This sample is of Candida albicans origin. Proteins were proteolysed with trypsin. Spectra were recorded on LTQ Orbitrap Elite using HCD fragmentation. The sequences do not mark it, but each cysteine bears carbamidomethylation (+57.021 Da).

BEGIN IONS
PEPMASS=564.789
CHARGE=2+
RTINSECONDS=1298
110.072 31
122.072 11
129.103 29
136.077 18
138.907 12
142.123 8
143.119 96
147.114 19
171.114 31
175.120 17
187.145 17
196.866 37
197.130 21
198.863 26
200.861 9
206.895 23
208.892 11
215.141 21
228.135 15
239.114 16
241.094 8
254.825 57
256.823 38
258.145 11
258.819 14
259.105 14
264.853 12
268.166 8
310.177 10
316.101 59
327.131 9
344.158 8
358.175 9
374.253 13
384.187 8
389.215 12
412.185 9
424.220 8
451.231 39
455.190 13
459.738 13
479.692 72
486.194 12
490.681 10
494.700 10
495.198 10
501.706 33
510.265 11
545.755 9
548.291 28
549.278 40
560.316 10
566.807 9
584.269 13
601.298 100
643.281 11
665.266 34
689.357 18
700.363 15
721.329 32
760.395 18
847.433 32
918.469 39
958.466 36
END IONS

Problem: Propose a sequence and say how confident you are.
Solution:
  AVGSNVPDNQK (very high, 99%)

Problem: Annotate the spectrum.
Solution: y1-H2O at 129.103, a2 at 143.119, y1 at 147.114, b2 at 171.114, b3 at 228.135, GSN-H2O internal at 241.094, y2-NH3 at 258.145, GSN internal at 259.105, PDN internal at 327.131, VGSN internal at 358.175, y3 at 389.215, b5-NH3 at 412.185, y8(2+) at 451.231, PDNQ internal at 455.190, b6-H2O at 510.265, y5-NH3 at 584.269, y5 at 601.298, y6 at 700.363, y9 at 958.466

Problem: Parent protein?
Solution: Hsp12p (HSP12, A0A1D8PNC7), residues 40 to 50.

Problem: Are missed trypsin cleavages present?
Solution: Count: 0.